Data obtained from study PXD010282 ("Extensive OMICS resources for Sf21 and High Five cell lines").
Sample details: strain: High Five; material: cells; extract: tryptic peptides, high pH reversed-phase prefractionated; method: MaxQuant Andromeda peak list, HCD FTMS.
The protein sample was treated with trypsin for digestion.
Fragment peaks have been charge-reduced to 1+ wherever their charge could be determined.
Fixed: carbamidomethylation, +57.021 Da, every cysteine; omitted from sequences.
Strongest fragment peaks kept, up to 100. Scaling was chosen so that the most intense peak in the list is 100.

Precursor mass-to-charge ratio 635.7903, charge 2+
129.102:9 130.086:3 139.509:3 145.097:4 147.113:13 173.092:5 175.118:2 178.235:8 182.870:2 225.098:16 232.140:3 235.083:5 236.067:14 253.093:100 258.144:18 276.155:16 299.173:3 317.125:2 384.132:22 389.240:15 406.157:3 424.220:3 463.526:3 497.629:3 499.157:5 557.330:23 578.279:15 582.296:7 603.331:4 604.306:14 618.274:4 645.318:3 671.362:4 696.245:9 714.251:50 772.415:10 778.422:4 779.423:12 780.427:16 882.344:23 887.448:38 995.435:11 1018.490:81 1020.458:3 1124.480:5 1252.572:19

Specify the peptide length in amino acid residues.
11 residues in total.

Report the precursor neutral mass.
Subtract 1.00728 from the m/z and multiply the result by 2: 1269.566 Da.

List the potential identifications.
* DHMDTNPALEK | very high, 99%

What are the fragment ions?
129.10 is y1-H2O, 130.09 is y1-NH3, 147.11 is y1, 225.10 is a2, 235.08 is b2-H2O, 253.09 is b2, 258.14 is y2-H2O, 276.16 is y2, 384.13 is b3, 389.24 is y3, 406.16 is b7++, 499.16 is b4, 557.33 is y5, 578.28 is y10++, 696.25 is b6-H2O, 714.25 is b6, 772.42 is y7, 882.34 is b8, 887.45 is y8, 995.44 is b9, 1018.49 is y9, 1124.48 is b10

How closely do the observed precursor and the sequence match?
Expected m/z 635.7903; deviation +0.1 ppm.

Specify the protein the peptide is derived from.
60S acidic ribosomal protein P0 (LOC113492956, A0A7E5VDX7, Trichoplusia ni), residues 67 to 77.

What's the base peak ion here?
The signal at m/z 253.093 is annotated b2: the first 2 residues (DH), charge 1+.

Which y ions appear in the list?
y1, y2, y3, y5, y7, y8, y9 and y10.